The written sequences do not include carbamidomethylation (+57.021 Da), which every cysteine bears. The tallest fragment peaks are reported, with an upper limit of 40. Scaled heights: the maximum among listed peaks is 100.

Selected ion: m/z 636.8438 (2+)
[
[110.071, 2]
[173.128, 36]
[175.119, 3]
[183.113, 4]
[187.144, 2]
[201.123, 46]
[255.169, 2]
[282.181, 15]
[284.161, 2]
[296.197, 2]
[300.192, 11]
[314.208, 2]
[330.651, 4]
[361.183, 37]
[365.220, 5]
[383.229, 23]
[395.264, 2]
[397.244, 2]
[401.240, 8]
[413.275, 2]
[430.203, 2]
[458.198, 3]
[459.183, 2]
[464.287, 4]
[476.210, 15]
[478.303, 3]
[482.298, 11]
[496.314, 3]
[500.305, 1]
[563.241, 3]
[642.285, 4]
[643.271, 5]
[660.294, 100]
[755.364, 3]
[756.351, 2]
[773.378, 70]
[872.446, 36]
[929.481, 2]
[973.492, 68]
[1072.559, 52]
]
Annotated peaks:
175.119	y1 +R
361.183	y3 +GE
476.210	y4 +N[Deamidated]
563.241	y5 +S
660.294	y6 +P
330.651	y6++
773.378	y7 +L
872.446	y8 +V
973.492	y9 +T
1072.559	y10 +V
201.123	b2 +TV
300.192	b3 +V
401.240	b4 +T
500.305	b5 +V
458.198	y4-H2O
459.183	y4-NH3
642.285	y6-H2O
643.271	y6-NH3
755.364	y7-H2O
756.351	y7-NH3
183.113	b2-H2O
282.181	b3-H2O
383.229	b4-H2O
482.298	b5-H2O
173.128	a2
296.197	int. TVL-H2O
314.208	int. TVL
397.244	int. VLPS
413.275	int. VTVL
Top hit: TVVTVLPSN[Deamidated]GER [almost certain]
Monoisotopic mass: 1271.6721 Da
Cleavages seen: 9 of 11
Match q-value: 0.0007
From protein: Cysteine synthase (cysK, P63870)
Protein positions: 288-299
Neutral mass: 1271.673 Da

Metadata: The sample is from Staphylococcus aureus. enzyme=trypsin. The instrument in this experiment was Orbitrap Fusion Lumos.